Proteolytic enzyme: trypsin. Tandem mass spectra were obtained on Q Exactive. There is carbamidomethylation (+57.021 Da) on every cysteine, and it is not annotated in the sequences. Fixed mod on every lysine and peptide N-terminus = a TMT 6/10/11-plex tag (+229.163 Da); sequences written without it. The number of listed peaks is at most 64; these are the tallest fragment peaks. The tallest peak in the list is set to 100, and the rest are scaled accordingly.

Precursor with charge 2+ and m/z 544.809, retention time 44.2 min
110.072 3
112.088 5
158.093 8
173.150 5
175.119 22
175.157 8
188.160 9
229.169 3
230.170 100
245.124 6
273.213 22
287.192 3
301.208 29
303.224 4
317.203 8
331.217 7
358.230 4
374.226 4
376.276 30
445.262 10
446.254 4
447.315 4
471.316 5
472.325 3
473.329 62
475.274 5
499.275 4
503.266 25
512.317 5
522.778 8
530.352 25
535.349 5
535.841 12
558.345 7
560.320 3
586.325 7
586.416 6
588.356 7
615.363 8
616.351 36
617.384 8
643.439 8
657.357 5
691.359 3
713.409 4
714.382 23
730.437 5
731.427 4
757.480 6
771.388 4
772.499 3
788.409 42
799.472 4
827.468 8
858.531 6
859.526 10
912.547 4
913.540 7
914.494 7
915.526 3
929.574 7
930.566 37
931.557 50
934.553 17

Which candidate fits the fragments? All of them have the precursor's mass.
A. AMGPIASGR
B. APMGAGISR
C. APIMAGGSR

The answer is APMGAGISR, option B. How many b and y ions does each candidate match? 6 for A, 10 for B and 7 for C.

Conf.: 0.99
Labelled peaks: {"R-NH3 immonium": 112.088, "y1-NH3": 158.093, "y1": 175.119, "cleaved tag": 230.170, "y2-NH3": 245.124, "a1": 273.213, "b1": 301.208, "y6": 560.320, "b4": 586.325, "b5": 657.357, "y7": 691.359, "b6": 714.382, "y8-NH3": 771.388, "y8": 788.409, "a7": 799.472, "b7": 827.468, "b8": 914.494}